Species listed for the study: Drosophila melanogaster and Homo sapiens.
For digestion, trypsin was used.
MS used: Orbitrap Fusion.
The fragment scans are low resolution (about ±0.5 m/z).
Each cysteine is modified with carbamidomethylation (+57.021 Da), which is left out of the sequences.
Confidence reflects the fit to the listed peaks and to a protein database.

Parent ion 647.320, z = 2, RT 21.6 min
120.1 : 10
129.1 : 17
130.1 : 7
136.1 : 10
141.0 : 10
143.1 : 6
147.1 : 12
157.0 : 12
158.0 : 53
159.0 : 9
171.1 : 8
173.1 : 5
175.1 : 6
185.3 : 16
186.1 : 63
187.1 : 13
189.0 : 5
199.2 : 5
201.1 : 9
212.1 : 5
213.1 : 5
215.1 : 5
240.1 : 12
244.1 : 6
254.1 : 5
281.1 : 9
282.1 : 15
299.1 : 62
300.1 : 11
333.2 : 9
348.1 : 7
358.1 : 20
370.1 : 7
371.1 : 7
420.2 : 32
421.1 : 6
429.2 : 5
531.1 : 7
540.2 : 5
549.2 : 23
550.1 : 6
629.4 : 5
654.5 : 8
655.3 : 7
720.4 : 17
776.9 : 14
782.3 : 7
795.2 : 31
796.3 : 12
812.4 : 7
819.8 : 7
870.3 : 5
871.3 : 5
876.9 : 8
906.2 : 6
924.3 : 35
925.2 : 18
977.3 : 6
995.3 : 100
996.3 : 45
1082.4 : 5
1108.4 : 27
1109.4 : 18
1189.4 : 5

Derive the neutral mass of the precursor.
Mass (neutral) 1292.625 Da, computed as (m/z − 1.00728) × 2.

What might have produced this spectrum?
NAIAEFVESGEK
How sure: 0.99
Alternative assignments: -

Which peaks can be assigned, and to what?
immonium F 120.1, y1-H2O 129.1, y1 147.1, a2 158.0, b2 186.1, b3-H2O 281.1, b3-NH3 282.1, b3 299.1, y3 333.2, b4 370.1, y4 420.2, y4 13C 421.1, y5-H2O 531.1, y5 549.2, y5 13C 550.1, b6-NH3 629.4, y7 795.2, y7 13C 796.3, y8-H2O 906.2, y8 924.3, y8 13C 925.2, y9-H2O 977.3, y9 995.3, y9 13C 996.3, y10 1108.4, y10 13C 1109.4

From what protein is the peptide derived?
LD02427p (CG5727, Q8MRD8, Drosophila melanogaster), residues 94 to 105 (shared; other genes: 1).

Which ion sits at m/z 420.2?
Peak at m/z 420.2, assigned y4: the last 4 residues (SGEK), charge 1+.